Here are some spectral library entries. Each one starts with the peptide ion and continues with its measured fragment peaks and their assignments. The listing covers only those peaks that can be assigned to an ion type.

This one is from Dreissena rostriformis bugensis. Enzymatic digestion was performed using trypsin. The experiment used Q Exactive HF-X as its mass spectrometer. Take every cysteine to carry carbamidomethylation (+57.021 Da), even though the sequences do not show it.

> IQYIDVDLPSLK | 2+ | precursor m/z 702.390
129.102   4628 (y1-H2O), 130.087   1407 (y1-NH3), 136.076   4080 (immonium Y), 147.113   2744 (y1), 225.122   3464 (b2-NH3)
242.150   9540 (b2), 260.196   1183 (y2), 330.130   1383 (int. DVD), 347.230   996 (y3), 392.182   828 (int. YID)
405.212   2728 (b3), 426.271   1224 (y4-H2O), 444.281   10000 (y4), 557.368   3995 (y5), 672.389   1913 (y6)
771.462   1264 (y7), 886.487   4263 (y8), 999.567   2661 (y9), 1162.642   4584 (y10)
Estimated confidence: near certain

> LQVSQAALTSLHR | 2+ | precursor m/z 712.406
101.071   526 (immonium Q), 110.071   1136 (immonium H), 175.119   3696 (y1), 225.123   2915 (b2-NH3), 242.150   10000 (b2)
287.135   450 (int. SQA), 297.158   561 (int. QVS-H2O), 315.168   748 (int. QVS), 341.219   1582 (b3), 386.206   471 (int. VSQA)
512.292   1417 (y4), 542.295   475 (y10++), 613.343   2262 (y5), 726.427   2362 (y6), 797.461   3755 (y7)
868.501   3948 (y8), 996.551   1906 (y9), 1066.563   718 (y10-NH3), 1083.592   6211 (y10), 1165.631   553 (y11-NH3)
1182.661   5068 (y11)
Estimated confidence: near certain